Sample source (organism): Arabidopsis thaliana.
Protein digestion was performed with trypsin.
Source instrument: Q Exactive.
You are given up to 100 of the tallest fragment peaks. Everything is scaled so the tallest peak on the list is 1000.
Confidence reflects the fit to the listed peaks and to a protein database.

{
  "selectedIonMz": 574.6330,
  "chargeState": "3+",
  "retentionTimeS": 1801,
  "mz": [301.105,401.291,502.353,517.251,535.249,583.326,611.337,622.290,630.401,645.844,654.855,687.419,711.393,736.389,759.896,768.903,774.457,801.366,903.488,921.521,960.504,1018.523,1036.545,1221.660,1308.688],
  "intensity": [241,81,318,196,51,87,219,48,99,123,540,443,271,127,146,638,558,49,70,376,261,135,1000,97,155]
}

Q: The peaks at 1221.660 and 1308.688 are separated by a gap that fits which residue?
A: The spacing comes out at 87.028. That corresponds to serine (S), residue mass 87.032.

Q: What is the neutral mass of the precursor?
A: It comes to 1720.877 Da, via (m/z − 1.00728) × 3.

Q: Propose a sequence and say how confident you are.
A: GQDLSGKDFSGQTLIR
Reliability: 0.99
Alternative assignments: none

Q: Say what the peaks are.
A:
y3	401.291
y5	630.401
y6	687.419
y7	774.457
y8	921.521
y9	1036.545
y11	1221.660
y11^2+	611.337
y12	1308.688
y12^2+	654.855
y13^2+	711.393
y14^2+	768.903
b8	801.366
y8-H2O	903.488
y9-H2O	1018.523
y12-H2O^2+	645.844
y14-H2O^2+	759.896

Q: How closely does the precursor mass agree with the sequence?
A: The deviation from the calculated m/z of 574.6321 is +1.6 ppm.